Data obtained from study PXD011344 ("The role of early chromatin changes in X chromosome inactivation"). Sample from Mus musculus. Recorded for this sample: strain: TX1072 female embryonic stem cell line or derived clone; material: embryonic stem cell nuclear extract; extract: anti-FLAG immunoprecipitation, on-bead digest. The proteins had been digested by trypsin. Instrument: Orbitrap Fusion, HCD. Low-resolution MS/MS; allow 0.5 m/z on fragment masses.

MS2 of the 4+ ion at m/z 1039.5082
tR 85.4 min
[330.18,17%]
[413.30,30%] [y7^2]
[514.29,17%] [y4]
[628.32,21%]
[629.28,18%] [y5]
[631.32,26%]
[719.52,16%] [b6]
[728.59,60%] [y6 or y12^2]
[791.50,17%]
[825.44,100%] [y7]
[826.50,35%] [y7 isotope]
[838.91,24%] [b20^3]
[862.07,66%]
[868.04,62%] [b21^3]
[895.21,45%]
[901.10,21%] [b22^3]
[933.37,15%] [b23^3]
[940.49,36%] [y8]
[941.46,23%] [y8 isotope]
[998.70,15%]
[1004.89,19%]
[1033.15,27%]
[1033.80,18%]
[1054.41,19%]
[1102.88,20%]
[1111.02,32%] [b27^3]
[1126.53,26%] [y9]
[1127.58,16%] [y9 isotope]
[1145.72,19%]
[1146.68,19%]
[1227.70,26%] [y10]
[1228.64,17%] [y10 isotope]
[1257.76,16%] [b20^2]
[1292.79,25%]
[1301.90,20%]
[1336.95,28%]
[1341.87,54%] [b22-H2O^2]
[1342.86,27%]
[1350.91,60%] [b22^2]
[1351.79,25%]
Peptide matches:
  LLLHLEELQMEHDIRHYDLDSVPMTWDPVDQNPR (confidence 90%)
Modified residues: none; Precursor mass error: +1.1 ppm; Explained intensity: 60%; Bonds covered: 11 of 33; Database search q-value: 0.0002; Species: Mus musculus; Observed mass: 4154.004 Da; Order taken from the database: L1-E6, E7-D20, P28-V29, Q31-R34